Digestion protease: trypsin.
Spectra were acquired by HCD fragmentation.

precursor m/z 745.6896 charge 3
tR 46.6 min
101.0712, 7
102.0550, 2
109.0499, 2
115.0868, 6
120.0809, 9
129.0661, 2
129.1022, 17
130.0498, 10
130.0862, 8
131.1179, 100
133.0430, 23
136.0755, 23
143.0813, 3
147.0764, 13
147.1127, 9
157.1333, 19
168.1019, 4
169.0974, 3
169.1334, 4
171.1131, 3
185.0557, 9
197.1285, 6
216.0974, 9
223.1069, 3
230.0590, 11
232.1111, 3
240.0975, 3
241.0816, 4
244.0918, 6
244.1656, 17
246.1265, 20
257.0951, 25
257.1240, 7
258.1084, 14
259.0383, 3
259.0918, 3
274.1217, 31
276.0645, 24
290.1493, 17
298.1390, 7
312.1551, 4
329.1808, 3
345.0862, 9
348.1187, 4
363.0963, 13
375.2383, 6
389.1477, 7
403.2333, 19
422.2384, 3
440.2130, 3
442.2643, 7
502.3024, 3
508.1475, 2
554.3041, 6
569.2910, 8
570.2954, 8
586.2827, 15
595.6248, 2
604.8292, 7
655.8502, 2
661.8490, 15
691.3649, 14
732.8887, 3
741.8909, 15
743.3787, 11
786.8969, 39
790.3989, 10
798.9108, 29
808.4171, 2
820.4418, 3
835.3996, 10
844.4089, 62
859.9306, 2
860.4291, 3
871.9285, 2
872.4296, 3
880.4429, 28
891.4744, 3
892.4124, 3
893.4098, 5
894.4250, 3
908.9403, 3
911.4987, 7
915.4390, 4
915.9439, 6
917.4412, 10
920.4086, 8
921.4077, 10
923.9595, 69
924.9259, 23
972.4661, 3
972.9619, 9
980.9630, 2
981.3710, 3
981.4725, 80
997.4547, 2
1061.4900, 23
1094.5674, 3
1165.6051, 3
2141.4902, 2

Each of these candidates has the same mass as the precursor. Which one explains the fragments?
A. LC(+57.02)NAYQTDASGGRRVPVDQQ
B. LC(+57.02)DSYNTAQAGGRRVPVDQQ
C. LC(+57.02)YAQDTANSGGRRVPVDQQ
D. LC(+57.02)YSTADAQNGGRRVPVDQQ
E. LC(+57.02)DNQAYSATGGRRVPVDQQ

The peptide is LC(+57.02)DSYNTAQAGGRRVPVDQQ (B). In terms of matched b and y ions, the counts are 7 for A, 13 for B, 6 for C, 6 for D and 8 for E.

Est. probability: 99%
Fragment annotation: imm Q = 101.0712 | y1-H2O = 129.0661 | y1-NH3 = 130.0498 | imm C(cam) = 133.0430 | imm Y = 136.0755 | y1 = 147.0764 | a2 = 246.1265 | y2-H2O = 257.1240 | y2-NH3 = 258.1084 | b2 = 274.1217 | internal-PVD = 312.1551 | internal-C(+57.02)DS-H2O = 345.0862 | internal-C(+57.02)DS = 363.0963 | b3 = 389.1477 | internal-PVDQ = 440.2130 | y5 = 586.2827 | y12 2+ = 655.8502 | y13 2+ = 691.3649 | y14-H2O 2+ = 732.8887 | y14 2+ = 741.8909 | y15-NH3 2+ = 790.3989 | y15 2+ = 798.9108 | y16-NH3 2+ = 871.9285 | y16-NH3 2+ M+1 = 872.4296 | y16 2+ = 880.4429 | y17-NH3 2+ = 915.4390 | y17-NH3 2+ M+1 = 915.9439 | y17 2+ = 923.9595 | y18-NH3 2+ = 972.9619 | b18 2+ = 980.9630 | y18 2+ = 981.4725 | y19 2+ = 1061.4900 | y10-NH3 = 1094.5674 | y11-NH3 = 1165.6051